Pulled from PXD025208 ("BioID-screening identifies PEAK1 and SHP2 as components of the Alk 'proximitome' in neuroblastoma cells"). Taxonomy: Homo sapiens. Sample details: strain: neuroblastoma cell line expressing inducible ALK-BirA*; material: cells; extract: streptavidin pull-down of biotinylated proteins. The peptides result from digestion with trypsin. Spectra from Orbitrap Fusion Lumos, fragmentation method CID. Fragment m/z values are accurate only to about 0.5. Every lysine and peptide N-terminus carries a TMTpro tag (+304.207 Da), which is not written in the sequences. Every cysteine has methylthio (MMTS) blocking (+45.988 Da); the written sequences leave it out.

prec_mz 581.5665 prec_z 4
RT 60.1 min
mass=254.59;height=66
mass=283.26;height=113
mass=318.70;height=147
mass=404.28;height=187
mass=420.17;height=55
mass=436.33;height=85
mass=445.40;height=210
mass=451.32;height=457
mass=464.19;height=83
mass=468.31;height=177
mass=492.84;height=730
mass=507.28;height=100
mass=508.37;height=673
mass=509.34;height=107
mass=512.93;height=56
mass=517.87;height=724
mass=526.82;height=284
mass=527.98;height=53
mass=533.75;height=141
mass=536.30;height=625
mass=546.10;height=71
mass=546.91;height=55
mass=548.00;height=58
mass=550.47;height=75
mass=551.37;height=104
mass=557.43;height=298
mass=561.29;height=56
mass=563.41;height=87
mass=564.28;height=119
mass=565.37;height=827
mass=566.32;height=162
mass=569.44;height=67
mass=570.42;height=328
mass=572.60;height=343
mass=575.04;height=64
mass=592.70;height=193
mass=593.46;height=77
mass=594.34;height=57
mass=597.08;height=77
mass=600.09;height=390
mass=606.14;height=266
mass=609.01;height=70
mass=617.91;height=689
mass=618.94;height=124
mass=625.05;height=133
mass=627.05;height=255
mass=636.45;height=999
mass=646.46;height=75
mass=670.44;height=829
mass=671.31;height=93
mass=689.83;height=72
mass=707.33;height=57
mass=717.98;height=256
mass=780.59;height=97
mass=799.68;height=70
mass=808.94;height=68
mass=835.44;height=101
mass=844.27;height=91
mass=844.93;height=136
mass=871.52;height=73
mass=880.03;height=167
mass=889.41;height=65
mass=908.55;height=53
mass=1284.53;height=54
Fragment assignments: 283.26 is y3^2, 318.70 is y4^2, 404.28 is b1, 445.40 is b6^2, 451.32 is y1, 464.19 is y7^2, 492.84 is y8^2, 508.37 is y2, 509.34 is y2 iso1, 526.82 is b7^2, 536.30 is y9^2, 565.37 is y3, 566.32 is y3 iso1, 570.42 is b8^2, 592.70 is y10^2, 617.91 is b9-H2O^2, 627.05 is b9^2, 636.45 is y4, 670.44 is b10^2, 689.83 is b11-H2O^2, 707.33 is y5, 717.98 is y12^2, 780.59 is b12^2, 808.94 is b13^2, 835.44 is b14-H2O^2, 844.27 is b14^2, 880.03 is b15^2, 889.41 is b6, 908.55 is b16^2
Candidates, best first:
1) VPATDTYSISGYGAAGGK, probability 0.99
PTMs: only the fixed ones | Chemical formula: C91[13C]14H165N21[15N]4O33 | Theoretical neutral mass: 2322.2353 Da | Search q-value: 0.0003 | Source protein: ALK tyrosine kinase receptor (ALK, Q9UM73) | Measured neutral mass: 2322.237 Da | Order not fixed by the main ion series: P2-T6